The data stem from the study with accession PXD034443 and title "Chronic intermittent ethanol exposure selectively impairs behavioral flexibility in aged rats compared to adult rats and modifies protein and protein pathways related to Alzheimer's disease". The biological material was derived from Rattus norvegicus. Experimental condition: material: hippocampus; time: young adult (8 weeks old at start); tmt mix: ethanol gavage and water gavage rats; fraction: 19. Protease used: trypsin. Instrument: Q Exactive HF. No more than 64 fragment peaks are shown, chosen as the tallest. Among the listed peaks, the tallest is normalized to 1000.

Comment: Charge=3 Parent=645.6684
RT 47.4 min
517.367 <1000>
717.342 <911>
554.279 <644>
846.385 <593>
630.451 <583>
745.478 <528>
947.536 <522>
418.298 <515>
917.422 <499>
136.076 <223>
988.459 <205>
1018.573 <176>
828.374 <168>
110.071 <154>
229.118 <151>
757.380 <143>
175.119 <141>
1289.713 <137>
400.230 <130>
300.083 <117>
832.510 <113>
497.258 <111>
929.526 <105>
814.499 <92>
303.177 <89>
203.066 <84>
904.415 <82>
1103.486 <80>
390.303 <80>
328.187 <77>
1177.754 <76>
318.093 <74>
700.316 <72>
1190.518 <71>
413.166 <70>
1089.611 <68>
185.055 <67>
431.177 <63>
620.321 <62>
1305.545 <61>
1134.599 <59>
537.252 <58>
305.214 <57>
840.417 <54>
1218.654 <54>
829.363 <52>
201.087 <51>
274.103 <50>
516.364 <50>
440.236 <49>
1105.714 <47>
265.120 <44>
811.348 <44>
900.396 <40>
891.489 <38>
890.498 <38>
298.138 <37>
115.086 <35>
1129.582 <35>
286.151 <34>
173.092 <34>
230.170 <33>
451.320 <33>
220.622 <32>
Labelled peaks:
- 175.12: y(1)
- 303.18: y(2)
- 440.24: y(3)
- 220.62: y(3)²⁺
- 497.26: y(4)
- 554.28: y(5)
- 717.34: y(6)
- 846.39: y(7)
- 917.42: y(8)
- 988.46: y(9)
- 1103.49: y(10)
- 1190.52: y(11)
- 1305.55: y(12)
- 418.30: b(1)
- 517.37: b(2)
- 630.45: b(3)
- 745.48: b(4)
- 832.51: b(5)
- 947.54: b(6)
- 1018.57: b(7)
- 1089.61: b(8)
- 1218.65: b(9)
- 286.15: y(2)-NH3
- 537.25: y(5)-NH3
- 700.32: y(6)-NH3
- 828.37: y(7)-H2O
- 829.36: y(7)-NH3
- 900.40: y(8)-NH3
- 814.50: b(5)-H2O
- 929.53: b(6)-H2O
- 390.30: a(1)
- 173.09: internal AE-CO
- 185.06: internal DS-H2O
- 201.09: internal AE
- 203.07: internal DS
- 229.12: internal LD
- 274.10: internal SDA
- 300.08: internal DSD-H2O
- 318.09: internal DSD
- 328.19: internal VLD
- 431.18: internal LDSD
- 110.07: imm. H
- 136.08: imm. Y
- 305.21: whole tag
Match: (+304.21)-IVLDSDAAEYGGHQR, very high, 99%
Modifications: a TMTpro tag on the N-terminus
Formula: C77[13C]7H132N22[15N]2O28
Mass error: +0.8 ppm
Share of listed intensity explained: 88%
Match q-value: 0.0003
Protein: 1,4-alpha-glucan branching enzyme (Gbe1, A0A0G2JTB2)
Protein positions: 673-687
Organism: Rattus norvegicus
Residues the ladder does not order: none